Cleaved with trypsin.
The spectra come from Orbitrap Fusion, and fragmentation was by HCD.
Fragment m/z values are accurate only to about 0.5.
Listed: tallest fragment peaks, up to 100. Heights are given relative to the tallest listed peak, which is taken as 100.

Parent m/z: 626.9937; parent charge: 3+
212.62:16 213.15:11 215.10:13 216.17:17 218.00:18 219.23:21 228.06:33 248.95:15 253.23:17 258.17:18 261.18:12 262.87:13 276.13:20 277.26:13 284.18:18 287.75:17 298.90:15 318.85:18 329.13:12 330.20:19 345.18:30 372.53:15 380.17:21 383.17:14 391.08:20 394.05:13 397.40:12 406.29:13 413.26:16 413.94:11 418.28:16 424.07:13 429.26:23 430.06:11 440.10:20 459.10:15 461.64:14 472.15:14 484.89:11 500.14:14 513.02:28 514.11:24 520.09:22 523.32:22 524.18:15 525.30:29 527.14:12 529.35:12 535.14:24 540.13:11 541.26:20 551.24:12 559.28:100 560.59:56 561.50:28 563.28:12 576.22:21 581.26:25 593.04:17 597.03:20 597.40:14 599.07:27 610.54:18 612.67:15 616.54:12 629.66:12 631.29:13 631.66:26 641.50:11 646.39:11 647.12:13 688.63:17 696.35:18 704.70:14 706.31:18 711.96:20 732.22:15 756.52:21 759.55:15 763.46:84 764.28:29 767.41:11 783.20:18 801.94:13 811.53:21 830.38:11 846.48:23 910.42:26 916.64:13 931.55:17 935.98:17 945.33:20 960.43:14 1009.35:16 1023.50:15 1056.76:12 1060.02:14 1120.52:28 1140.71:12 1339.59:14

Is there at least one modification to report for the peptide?
Yes, the peptide is modified: oxidation on M10.

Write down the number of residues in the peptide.
The peptide has 17 residues.

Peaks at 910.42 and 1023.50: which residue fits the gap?
The observed gap, 113.08, agrees with the residue mass of leucine or isoleucine (L/I), 113.08.

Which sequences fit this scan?
TLNIVFAPLM(ox)GFPADEK, high

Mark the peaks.
- 276.13: y2
- 391.08: y3
- 559.28: y5
- 706.31: y6
- 763.46: y7
- 910.42: y8
- 1023.50: y9
- 1120.52: y10
- 560.59: y10 2+
- 215.10: b2
- 329.13: b3
- 759.55: b7
- 258.17: y2-H2O
- 523.32: b5-H2O
- 541.26: b5 or y5-H2O
- 764.28: y7 isotope

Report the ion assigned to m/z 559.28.
m/z 559.28 corresponds to y5, i.e. the last 5 residues (PADEK), charge 1+.

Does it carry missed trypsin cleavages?
None.